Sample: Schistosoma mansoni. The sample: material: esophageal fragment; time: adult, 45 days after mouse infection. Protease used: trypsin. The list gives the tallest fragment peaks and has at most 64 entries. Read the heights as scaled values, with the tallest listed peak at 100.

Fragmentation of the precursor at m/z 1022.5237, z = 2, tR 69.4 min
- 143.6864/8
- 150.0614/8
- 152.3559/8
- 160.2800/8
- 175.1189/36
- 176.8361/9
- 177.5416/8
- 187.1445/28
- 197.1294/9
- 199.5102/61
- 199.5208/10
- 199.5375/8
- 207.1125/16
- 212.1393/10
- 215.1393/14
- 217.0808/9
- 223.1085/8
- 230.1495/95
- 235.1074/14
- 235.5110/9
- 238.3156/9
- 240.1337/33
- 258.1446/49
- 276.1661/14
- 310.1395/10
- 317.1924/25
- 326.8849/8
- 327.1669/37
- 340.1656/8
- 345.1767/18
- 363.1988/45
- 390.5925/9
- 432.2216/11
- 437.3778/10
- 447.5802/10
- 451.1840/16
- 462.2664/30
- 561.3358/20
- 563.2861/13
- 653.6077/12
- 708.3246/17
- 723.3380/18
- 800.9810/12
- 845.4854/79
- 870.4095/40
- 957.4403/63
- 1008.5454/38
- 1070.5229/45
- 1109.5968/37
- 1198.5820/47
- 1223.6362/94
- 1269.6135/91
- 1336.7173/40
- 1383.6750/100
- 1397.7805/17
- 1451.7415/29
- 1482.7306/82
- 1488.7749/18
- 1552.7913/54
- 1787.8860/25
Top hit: (+57.02)-SLSFTDLNTYGNLVVSTR, probability 0.70
Observed mass: 2043.033 Da
Marked peaks: a2 = 230.1495; y11 = 1223.6362; y8 = 845.4854; y14 = 1552.7913; b2 = 258.1446; y3 = 363.1988; y12 = 1336.7173; y9 = 1008.5454; y10 = 1109.5968; b3-H2O = 327.1669; y1 = 175.1189; b2-H2O = 240.1337; y4 = 462.2664; y13 = 1451.7415; y5 = 561.3358; b3 = 345.1767; b6 = 708.3246; int SF-CO = 207.1125; int SFTD = 451.1840; int SF = 235.1074; y2 = 276.1661; int TD = 217.0808